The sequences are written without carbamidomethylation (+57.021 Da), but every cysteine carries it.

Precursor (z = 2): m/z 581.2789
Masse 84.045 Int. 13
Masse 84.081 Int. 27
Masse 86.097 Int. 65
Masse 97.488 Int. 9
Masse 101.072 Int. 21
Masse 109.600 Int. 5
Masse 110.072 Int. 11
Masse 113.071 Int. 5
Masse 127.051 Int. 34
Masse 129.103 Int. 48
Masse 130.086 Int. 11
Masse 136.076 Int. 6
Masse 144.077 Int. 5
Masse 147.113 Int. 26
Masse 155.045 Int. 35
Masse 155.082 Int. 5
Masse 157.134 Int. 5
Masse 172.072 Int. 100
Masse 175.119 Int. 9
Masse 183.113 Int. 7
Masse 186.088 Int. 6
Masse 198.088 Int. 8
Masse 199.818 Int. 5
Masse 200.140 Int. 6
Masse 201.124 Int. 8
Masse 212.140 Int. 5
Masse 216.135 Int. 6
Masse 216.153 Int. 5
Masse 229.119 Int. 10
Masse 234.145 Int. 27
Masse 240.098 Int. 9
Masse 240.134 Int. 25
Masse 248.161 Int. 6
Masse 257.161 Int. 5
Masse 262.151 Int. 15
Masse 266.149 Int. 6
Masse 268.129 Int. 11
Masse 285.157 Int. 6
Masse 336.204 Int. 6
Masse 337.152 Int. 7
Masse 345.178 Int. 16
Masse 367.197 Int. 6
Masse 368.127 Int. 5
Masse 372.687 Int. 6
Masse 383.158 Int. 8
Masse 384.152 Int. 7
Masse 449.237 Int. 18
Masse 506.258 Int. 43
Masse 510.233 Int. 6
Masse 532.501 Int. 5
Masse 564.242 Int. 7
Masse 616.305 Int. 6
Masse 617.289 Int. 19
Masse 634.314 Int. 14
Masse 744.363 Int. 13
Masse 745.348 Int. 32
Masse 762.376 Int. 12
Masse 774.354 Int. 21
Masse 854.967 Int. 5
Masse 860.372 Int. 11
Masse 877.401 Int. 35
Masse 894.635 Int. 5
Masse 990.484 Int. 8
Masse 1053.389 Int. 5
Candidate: GNLDQQGSQSK (0.99)
Elemental formula: C45H76N16O20
Explained intensity: 72%
Fragment annotation:
- 147.113: y1 +K
- 234.145: y2 +S
- 449.237: y4 +SQ
- 506.258: y5 +G
- 634.314: y6 +Q
- 762.376: y7 +Q
- 877.401: y8 +D
- 990.484: y9 +L
- 172.072: b2 +GN
- 285.157: b3 +L
- 129.103: y1-H2O
- 130.086: y1-NH3
- 216.135: y2-H2O
- 345.178: y3-NH3
- 616.305: y6-H2O
- 617.289: y6-NH3
- 744.363: y7-H2O
- 745.348: y7-NH3
- 372.687: y7-H2O 2+
- 860.372: y8-NH3
- 155.045: b2-NH3
- 268.129: b3-NH3
- 383.158: b4-NH3
- 510.233: b5-H2O
- 144.077: a2
- 257.161: a3
- 186.088: QG internal
- 201.124: LD-CO internal
- 229.119: LD internal
- 84.045: imm. Q-NH3
- 84.081: imm. K-NH3
- 86.097: imm. L/I
- 101.072: imm. Q

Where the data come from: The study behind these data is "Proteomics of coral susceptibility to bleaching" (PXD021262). The study asks how coral proteomes relate to susceptibility to thermal bleaching. Colonies of Montipora capitata were split in half; one half was heated to 30°C to induce bleaching while the other stayed at ambient 25°C, and samples were taken before bleaching and at time points through recovery. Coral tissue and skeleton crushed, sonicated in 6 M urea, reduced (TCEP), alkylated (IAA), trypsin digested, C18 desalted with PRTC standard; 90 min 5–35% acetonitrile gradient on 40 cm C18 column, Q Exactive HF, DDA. Sample details: organism: Montipora capitata; material: coral tissue and skeletal matrix. The sample was digested using trypsin. Fragmented by HCD.